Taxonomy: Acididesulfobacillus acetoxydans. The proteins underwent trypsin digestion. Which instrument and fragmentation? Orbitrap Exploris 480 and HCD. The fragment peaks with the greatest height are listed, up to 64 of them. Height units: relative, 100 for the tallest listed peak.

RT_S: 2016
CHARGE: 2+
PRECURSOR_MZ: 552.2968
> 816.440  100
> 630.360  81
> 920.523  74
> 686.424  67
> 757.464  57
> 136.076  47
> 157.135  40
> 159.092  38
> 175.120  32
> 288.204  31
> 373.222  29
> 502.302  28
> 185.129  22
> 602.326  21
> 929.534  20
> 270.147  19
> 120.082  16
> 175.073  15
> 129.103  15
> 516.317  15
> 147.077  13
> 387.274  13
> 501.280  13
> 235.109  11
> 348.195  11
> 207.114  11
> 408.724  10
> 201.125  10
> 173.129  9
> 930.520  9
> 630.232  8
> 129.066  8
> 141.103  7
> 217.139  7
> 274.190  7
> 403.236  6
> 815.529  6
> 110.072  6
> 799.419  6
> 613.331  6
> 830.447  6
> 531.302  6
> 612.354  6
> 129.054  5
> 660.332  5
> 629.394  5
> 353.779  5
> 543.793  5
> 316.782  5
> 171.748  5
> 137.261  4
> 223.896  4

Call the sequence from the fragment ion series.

Precursor neutral mass is 1102.579 Da (m/z 552.2968, charge state 2+).

The y ladder begins at 19.018 (water plus a proton) and is read from the C-terminus:
y1 175.120: +156.102 = R
y2 274.190: +99.070 = V
y3 387.274: +113.084 = L/I
y4 502.302: +115.028 = D
y5 630.360: +128.058 = Q
y6 816.440: +186.080 = W
y7 929.534: +113.094 = L/I
Last y ion to MH+: 174.05 = a gap that fits A + C, or S + S (order open)

The steps fix [gap 174.05]LWQDLVR, where a mass stands for residues that they leave open. L is written for L/I.

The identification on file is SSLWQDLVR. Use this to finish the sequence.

174.05 = SS (calculated 174.064)
Its calculated mass is 1102.577 Da, and the precursor gives 1102.579.

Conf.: 99%
Identified fragments:
- 816.440: y6+
- 630.360: y5+
- 159.092: imm W
- 175.120: y1+
- 502.302: y4+
- 929.534: y7+
- 270.147: b3-H2O+
- 175.073: b2+
- 147.077: a2+
- 387.274: y3+
- 408.724: y6++
- 274.190: y2+
- 799.419: y6-NH3+
- 613.331: y5-NH3+
- 612.354: y5-H2O+
- 543.793: p-NH3++
Probably co-isolated: AIYAGLLDLR/2 at m/z 552.83, with b2+ 185.129, y2+ 288.204, b3+ 348.195, y3+ 403.236, y4+ 516.317, y6+ 686.424, y7+ 757.464, y8+ 920.523